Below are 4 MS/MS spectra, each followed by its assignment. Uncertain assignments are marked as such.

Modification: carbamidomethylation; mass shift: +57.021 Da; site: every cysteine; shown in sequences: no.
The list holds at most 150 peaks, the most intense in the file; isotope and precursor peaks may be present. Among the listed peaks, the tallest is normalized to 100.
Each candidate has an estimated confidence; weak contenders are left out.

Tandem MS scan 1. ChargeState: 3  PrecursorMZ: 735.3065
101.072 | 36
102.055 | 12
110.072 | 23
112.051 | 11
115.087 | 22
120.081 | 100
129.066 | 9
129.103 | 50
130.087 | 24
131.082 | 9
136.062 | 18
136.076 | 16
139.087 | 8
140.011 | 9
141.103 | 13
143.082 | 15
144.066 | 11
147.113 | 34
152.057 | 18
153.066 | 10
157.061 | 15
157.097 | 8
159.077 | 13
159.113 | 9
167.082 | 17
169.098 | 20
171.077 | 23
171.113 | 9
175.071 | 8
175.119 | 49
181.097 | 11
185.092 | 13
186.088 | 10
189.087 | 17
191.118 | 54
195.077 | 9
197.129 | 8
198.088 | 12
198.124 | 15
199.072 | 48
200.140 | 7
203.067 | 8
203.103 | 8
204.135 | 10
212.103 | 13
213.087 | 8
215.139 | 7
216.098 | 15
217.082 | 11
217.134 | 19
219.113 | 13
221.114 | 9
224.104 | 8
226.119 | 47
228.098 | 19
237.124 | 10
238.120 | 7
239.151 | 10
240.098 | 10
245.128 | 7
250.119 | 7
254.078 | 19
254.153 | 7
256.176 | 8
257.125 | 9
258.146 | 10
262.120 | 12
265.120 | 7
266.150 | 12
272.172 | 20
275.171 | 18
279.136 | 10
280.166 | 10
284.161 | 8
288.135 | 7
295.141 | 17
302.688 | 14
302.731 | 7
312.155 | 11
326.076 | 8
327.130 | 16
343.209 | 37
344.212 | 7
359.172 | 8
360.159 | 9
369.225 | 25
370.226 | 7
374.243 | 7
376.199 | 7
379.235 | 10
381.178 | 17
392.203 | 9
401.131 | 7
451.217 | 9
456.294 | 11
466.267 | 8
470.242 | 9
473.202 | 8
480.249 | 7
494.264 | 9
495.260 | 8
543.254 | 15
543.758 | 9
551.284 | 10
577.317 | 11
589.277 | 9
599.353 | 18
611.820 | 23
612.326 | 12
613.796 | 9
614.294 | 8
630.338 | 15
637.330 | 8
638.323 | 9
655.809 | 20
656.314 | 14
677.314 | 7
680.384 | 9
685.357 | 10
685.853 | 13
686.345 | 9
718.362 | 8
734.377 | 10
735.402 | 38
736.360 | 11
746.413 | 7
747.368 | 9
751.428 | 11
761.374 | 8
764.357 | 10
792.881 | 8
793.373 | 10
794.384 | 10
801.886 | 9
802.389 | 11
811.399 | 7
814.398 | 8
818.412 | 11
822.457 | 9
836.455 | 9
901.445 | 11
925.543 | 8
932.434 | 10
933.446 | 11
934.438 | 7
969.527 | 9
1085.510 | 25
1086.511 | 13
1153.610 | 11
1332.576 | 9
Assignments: 175.119 is y1+, 343.209 is y3+, 456.294 is y4+, 680.384 is y6+, 751.428 is y7+, 822.457 is y8+, 969.527 is y9+, 1153.610 is y11+, 217.082 is b2+, 611.820 is y12-H3PO4++, 199.072 is b2-H2O+, 327.130 is b3-H2O+, 189.087 is a2+, 101.072 is imm Q, 110.072 is imm H, 120.081 is imm F, 344.212 is y3+ M+1, 612.326 is y12-H3PO4++ M+1
Peptide matches:
1. DTQSSS(+79.97)PTS(+79.97)PSFAASHLPAR, probability 0.60
2. DTQSS(+79.97)SPTS(+79.97)PSFAASHLPAR, probability 0.10
3. DTQSSSPT(+79.97)S(+79.97)PSFAASHLPAR, probability 0.10
4. DTQS(+79.97)SSPTS(+79.97)PSFAASHLPAR, probability 0.10
Positional isomers that this scan does not fully resolve.

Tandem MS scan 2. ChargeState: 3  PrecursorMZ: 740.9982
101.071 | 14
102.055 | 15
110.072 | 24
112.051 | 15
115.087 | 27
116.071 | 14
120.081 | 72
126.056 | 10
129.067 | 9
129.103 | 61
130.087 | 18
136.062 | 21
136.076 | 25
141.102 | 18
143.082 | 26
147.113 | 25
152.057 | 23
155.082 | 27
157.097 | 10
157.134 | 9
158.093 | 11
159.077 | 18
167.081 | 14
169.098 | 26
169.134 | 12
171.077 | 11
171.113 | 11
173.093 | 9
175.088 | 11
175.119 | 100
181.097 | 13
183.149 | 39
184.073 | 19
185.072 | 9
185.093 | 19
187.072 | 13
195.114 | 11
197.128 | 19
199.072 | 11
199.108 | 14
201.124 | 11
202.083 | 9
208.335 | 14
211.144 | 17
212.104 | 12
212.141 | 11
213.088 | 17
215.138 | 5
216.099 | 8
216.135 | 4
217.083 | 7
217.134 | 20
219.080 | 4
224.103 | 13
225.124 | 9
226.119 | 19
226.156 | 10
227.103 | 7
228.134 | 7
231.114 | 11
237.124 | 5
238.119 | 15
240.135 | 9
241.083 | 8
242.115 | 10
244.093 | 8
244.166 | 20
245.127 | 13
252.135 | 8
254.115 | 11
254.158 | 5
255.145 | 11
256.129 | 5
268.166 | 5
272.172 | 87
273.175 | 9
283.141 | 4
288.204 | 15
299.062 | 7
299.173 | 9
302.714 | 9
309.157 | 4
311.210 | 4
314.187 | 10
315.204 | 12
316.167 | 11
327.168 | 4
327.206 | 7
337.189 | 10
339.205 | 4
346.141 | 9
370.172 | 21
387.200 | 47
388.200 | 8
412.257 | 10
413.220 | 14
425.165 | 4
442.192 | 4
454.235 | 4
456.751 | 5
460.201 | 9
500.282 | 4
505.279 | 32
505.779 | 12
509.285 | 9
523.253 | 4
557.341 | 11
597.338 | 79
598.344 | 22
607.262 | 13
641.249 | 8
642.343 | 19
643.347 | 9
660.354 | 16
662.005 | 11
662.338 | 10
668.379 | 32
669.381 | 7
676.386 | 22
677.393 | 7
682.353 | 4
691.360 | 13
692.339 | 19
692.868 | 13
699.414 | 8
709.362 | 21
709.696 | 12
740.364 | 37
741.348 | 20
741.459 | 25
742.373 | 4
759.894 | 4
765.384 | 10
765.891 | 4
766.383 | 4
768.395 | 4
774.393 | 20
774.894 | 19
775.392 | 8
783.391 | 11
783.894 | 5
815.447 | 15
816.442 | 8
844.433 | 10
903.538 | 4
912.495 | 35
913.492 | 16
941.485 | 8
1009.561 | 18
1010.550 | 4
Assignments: 175.119 is y1+, 387.200 is y3+, 500.282 is y4+, 597.338 is y5+, 299.173 is y5++, 668.379 is y6+, 815.447 is y7+, 912.495 is y8+, 456.751 is y8++, 1009.561 is y9+, 505.279 is y9++, 187.072 is b2+, 244.093 is b3+, 454.235 is b5+, 158.093 is y1-NH3+, 370.172 is y3-NH3+, 523.253 is b6-H3PO4+, 159.077 is a2+, 216.099 is a3+, 226.119 is internal-AGP, 268.166 is internal-GPL, 316.167 is internal-PFA, 339.205 is internal-AGPL, 413.220 is internal-PPFA, 120.081 is imm F, 388.200 is y3+ M+1, 505.779 is y9++ M+1, 598.344 is y5+ M+1, 669.381 is y6+ M+1, 913.492 is y8+ M+1
Peptide matches:
1. DAGPLS(+79.97)AGSSSSDPPFAPIPDR, probability 0.25
2. DAGPLSAGSSSS(+79.97)DPPFAPIPDR, probability 0.20
3. DAGPLSAGS(+79.97)SSSDPPFAPIPDR, probability 0.15
4. DAGPLSAGSS(+79.97)SSDPPFAPIPDR, probability 0.15
Positional isomers that this scan does not fully resolve.

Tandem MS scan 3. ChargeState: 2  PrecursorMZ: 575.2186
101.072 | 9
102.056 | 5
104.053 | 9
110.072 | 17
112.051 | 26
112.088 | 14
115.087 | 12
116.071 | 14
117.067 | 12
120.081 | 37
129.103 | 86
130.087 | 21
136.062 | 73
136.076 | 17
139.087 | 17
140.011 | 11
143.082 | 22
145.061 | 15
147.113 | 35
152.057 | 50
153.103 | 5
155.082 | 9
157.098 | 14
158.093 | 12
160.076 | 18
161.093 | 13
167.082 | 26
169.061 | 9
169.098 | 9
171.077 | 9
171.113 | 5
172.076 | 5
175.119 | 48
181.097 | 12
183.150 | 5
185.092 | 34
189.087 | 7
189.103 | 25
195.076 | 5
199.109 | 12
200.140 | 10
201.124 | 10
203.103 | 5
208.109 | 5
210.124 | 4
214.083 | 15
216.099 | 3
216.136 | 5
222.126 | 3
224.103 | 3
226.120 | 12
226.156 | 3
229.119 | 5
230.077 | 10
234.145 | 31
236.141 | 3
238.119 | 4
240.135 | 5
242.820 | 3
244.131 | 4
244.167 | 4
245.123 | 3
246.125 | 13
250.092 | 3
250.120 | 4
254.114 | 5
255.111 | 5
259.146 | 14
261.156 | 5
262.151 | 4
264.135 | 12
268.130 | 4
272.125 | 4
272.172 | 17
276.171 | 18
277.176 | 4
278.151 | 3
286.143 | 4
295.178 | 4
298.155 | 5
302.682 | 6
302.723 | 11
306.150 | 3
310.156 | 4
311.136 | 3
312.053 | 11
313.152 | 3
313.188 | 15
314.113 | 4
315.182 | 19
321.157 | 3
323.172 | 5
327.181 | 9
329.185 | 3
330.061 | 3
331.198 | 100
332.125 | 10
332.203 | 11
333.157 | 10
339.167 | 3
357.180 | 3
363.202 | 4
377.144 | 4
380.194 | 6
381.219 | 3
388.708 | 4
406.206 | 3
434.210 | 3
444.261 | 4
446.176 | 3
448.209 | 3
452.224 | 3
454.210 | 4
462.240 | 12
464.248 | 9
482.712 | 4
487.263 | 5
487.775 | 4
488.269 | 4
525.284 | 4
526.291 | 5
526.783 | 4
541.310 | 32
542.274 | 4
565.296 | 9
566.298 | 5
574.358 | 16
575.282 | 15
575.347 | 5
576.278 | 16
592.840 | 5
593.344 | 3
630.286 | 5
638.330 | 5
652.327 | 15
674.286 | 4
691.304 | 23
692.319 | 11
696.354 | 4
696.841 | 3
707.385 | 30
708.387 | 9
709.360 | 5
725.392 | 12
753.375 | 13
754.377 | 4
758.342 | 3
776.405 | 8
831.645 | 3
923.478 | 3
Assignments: 147.113 is y1+, 234.145 is y2+, 331.198 is y3+, 462.240 is y4+, 691.304 is y6+, 145.061 is b2+, 129.103 is y1-H2O+, 130.087 is y1-NH3+, 216.136 is y2-H2O+, 313.188 is y3-H2O+, 674.286 is y6-NH3+, 482.712 is y9-H3PO4++, 214.083 is b3-H3PO4+, 117.067 is a2+, 377.144 is internal-FDN, 104.053 is imm M, 120.081 is imm F, 332.203 is y3+ M+1
Peptide matches:
1. SGS(+79.97)FDNMPSK, probability 0.98

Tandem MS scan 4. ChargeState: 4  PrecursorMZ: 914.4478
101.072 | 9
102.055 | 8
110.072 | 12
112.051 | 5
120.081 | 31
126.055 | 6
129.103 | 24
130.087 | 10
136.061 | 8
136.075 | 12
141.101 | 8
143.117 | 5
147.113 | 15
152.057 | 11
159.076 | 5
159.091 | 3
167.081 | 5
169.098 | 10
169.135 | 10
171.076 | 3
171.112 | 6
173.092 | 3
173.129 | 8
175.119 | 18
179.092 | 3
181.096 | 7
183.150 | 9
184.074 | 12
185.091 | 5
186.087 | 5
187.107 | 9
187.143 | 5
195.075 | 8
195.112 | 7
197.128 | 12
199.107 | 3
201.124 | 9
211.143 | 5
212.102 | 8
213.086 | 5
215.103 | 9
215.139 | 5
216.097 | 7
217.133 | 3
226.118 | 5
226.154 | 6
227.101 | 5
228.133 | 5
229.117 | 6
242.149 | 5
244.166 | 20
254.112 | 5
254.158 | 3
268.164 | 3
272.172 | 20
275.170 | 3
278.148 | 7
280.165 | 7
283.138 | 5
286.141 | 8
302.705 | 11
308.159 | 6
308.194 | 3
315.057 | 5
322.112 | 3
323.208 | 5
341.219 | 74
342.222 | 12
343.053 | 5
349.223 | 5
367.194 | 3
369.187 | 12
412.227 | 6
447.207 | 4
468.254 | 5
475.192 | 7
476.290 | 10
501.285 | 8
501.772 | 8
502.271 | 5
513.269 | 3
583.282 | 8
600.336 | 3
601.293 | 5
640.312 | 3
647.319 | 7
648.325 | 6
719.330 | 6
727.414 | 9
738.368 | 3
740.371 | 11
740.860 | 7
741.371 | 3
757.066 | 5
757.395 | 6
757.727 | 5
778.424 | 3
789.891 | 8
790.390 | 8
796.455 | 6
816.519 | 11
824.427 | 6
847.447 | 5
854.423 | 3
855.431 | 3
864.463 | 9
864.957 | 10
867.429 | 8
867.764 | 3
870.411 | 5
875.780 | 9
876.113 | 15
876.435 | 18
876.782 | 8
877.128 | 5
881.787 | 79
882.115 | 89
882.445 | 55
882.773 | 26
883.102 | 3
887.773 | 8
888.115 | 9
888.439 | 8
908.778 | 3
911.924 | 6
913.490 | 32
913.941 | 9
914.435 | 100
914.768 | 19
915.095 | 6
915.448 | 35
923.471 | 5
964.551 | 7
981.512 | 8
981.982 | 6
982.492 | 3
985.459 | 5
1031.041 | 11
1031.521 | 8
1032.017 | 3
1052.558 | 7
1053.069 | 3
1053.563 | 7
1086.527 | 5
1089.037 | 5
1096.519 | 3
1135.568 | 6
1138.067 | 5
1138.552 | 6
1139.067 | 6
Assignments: 147.113 is y1+, 244.166 is y2+, 341.219 is y3+, 171.112 is y3++, 600.336 is y11++, 1138.067 is y21++, 169.098 is b2+, 283.138 is b3+, 640.312 is b12++, 740.371 is b14++, 789.891 is b15++, 854.423 is b16++, 911.924 is b17++, 985.459 is b18++, 129.103 is y1-H2O+, 130.087 is y1-NH3+, 226.154 is y2-H2O+, 323.208 is y3-H2O+, 141.101 is a2+, 286.141 is internal-GID, 102.055 is imm E, 110.072 is imm H, 136.075 is imm Y, 342.222 is y3+ M+1, 790.390 is b15++ M+1
Peptide matches:
1. APNKPEGHYGIDTVVEDM(+15.99)NATSIATLPS(+79.97)PIVPPK, probability 0.30
2. APNKPEGHYGIDTVVEDM(+15.99)NATS(+79.97)IATLPSPIVPPK, probability 0.25
3. APNKPEGHYGIDTVVEDM(+15.99)NATSIAT(+79.97)LPSPIVPPK, probability 0.20
4. APNKPEGHYGIDTVVEDM(+15.99)NAT(+79.97)SIATLPSPIVPPK, probability 0.10
Positional isomers that this scan does not fully resolve.

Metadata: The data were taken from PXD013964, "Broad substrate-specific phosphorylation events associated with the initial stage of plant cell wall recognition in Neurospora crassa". The material is from Neurospora crassa. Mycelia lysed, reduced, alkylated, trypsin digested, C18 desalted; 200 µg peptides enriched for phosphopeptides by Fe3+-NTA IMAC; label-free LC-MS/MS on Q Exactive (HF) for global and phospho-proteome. Proteolysis: trypsin.